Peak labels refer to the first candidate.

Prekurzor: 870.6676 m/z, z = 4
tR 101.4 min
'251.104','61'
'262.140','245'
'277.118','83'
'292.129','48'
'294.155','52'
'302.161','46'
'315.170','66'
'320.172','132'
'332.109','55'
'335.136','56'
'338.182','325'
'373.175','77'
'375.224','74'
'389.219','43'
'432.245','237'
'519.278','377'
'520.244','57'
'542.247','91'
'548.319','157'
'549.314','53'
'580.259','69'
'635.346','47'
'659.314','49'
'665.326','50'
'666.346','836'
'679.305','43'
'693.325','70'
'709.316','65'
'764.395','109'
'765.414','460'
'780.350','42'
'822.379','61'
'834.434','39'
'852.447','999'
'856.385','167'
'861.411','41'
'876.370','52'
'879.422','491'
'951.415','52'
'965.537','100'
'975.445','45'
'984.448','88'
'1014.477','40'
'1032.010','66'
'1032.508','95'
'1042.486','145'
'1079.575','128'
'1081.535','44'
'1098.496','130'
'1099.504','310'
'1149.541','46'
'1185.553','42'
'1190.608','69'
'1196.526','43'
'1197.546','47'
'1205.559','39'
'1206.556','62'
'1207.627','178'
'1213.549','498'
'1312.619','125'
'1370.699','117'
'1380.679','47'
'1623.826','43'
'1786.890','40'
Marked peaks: none
Interpretation: none found
Precursor neutral mass: 3478.641 Da

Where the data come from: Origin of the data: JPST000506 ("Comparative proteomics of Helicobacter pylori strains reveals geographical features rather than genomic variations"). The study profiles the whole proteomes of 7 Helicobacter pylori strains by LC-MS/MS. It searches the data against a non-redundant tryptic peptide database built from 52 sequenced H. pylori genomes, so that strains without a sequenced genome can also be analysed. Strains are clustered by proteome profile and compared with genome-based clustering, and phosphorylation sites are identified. Conditions of this sample: organism: Helicobacter pylori. Cleavage enzyme: trypsin.